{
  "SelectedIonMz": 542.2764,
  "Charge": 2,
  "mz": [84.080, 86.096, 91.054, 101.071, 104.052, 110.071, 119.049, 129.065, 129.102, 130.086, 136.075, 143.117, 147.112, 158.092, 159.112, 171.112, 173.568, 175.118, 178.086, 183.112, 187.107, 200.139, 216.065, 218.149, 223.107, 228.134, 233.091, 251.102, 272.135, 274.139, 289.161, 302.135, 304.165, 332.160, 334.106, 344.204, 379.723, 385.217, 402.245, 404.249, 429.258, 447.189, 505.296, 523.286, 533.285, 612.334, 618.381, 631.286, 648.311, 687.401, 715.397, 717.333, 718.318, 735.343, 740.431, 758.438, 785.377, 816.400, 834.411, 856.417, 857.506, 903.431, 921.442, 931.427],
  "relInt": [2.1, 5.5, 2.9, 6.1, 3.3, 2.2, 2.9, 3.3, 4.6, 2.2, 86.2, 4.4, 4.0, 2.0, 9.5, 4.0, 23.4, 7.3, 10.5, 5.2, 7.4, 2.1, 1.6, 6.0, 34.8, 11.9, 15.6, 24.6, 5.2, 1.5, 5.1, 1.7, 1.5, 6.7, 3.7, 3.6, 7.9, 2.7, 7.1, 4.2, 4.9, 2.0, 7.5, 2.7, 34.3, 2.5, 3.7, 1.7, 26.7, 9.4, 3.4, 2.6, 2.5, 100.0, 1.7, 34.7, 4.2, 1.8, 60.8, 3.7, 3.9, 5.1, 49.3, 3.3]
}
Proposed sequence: GAVAS[Phospho]LTSVAK
How sure: 0.99
Elemental formula: C43H79N12O18P | Explained intensity: 19% | Bond coverage: 8 of 10 | Observed mass: 1082.538 Da
Peak assignments: y1+ 147.112; y2+ 218.149; y4+ 404.249; y5+ 505.296; y6+ 618.381; y7+ 785.377; y8+ 856.417; b2+ 129.065; b3+ 228.134; y1-H2O+ 129.102; y1-NH3+ 130.086; y7-H3PO4+ 687.401; y7-H3PO4++ 344.204; y8-H3PO4+ 758.438; y8-H3PO4++ 379.723; y9-H3PO4+ 857.506; y9-H3PO4++ 429.258; a2+ 101.071; a3+ 200.139; imm(K-NH3) 84.080; imm(L/I) 86.096

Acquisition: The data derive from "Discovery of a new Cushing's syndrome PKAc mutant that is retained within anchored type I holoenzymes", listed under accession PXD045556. The study's record names Escherichia coli and Homo sapiens. Purified recombinant PKAc was reduced, alkylated and digested with trypsin (or elastase), then cleaned up on SCX stage tips. Nano-LC on an Easy-Spray C18 column, 60-min gradient, Orbitrap Fusion with HCD data-dependent MS/MS. Conditions of this sample: material: purified recombinant PKA catalytic subunit; genotype: PKAc W196G; method: nano-LC C18, Orbitrap Fusion, HCD DDA.